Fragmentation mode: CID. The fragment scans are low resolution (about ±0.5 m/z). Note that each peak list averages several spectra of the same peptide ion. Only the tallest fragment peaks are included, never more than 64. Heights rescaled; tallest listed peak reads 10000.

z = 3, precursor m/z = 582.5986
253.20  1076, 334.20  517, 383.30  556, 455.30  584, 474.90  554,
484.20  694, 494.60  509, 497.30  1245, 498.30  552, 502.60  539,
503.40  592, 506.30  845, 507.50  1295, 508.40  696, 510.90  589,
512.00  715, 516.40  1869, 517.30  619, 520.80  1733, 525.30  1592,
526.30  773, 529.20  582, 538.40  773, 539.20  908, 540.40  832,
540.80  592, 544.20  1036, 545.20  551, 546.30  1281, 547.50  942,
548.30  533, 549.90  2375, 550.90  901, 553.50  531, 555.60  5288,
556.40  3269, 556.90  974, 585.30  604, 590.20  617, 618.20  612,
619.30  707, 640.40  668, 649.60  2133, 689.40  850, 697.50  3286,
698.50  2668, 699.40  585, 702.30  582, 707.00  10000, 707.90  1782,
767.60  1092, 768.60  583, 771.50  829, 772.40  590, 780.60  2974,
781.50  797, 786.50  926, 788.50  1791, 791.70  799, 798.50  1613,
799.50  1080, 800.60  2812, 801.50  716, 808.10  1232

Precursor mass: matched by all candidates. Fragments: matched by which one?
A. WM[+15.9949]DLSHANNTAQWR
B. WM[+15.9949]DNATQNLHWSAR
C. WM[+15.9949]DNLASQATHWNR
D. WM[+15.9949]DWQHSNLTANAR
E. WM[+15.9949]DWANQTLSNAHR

Answer E: WM[+15.9949]DWANQTLSNAHR. Count of matched b and y ions: 5 for A, 7 for B, 6 for C, 8 for D and 11 for E.

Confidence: 98%
Fragment assignments: {"707.00": "y12^2+", "697.50": "y6", "780.60": "y13^2+", "649.60": "y11^2+", "516.40": "b8-18^2+", "520.80": "y9^2+ or y13^3+", "798.50": "y7", "525.30": "b8^2+", "497.30": "y4", "799.50": "y7 13C", "786.50": "b13^2+", "383.30": "y3", "498.30": "y4 13C", "334.20": "b2"}